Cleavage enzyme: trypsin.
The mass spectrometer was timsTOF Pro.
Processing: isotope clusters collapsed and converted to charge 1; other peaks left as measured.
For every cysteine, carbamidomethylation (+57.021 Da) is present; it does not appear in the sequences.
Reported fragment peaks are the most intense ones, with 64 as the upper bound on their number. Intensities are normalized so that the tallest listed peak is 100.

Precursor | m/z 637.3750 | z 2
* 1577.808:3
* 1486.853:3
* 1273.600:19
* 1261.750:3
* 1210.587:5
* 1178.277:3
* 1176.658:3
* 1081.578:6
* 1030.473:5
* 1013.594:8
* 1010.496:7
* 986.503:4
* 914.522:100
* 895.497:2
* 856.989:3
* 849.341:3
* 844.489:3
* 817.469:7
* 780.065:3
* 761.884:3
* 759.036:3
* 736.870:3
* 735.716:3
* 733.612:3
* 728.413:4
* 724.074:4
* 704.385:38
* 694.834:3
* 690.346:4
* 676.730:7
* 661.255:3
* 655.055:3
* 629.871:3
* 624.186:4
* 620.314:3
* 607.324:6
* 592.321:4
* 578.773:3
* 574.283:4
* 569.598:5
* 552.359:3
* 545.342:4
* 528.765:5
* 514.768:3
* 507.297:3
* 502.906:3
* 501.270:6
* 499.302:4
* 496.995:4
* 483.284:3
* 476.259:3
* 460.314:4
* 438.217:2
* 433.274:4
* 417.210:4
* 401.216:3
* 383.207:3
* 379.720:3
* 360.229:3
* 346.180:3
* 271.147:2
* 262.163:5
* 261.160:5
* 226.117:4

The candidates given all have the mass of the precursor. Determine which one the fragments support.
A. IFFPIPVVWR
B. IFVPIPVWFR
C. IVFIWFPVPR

B, namely IFVPIPVWFR. The counts of b and y ions that match are 3 for A, 8 for B and 2 for C.

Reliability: 0.99
Assignments:
- y4, 607.324
- y5 +P, 704.385
- y6 +I, 817.469
- y7 +P, 914.522
- y8 +V, 1013.594
- y8(2+), 507.297
- b2 +IF, 261.160
- b3 +V, 360.229
- b5-H2O, 552.359
- internal PVW, 383.207